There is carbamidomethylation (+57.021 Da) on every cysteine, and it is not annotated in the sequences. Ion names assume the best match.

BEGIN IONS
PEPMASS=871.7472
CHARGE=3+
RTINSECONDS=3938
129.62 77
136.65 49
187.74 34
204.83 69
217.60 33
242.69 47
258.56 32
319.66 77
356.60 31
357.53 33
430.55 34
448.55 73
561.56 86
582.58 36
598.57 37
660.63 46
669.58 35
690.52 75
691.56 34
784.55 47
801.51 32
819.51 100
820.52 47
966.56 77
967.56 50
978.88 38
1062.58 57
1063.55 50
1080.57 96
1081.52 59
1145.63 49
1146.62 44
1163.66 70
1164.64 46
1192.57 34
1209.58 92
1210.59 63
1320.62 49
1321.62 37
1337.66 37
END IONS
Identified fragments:
- 448.55: y4
- 561.56: y5
- 582.58: b10^2+
- 598.57: b5
- 669.58: y11^2+ or b6
- 690.52: y6
- 691.56: y6 iso1
- 784.55: b7
- 819.51: y7
- 820.52: y7 iso1
- 966.56: y8
- 967.56: y8 iso1
- 1062.58: b9
- 1080.57: y9
- 1081.52: y9 iso1
- 1163.66: b10
- 1164.64: b10 iso1
- 1209.58: y10
- 1210.59: y10 iso1
- 1337.66: y11
Call: LKNLEADYDTLQENFEELEDGK (confidence 0.99)
Mods: none
Elemental formula: C113H173N27O44
Calculated monoisotopic mass: 2612.2130 Da
Error: +2.6 ppm
Matched intensity: 58%
Cleavages seen: 12 of 21

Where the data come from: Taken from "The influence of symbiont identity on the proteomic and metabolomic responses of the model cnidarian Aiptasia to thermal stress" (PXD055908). The material is from Exaiptasia diaphana. Host fraction separated from symbionts by centrifugation, freeze-dried; proteins from metabolite-extraction pellet by filter-aided prep (SDC, reduction, alkylation, trypsin), C18 desalting; nanoLC C18 gradient, Orbitrap Fusion Lumos DDA top-20 HCD, ion-trap MS2. Experimental condition: material: host tissue fraction (symbionts removed). Protein cleavage by trypsin. Note that the data were acquired on Orbitrap Fusion Lumos with HCD fragmentation. The fragment scans are low resolution (about ±0.5 m/z).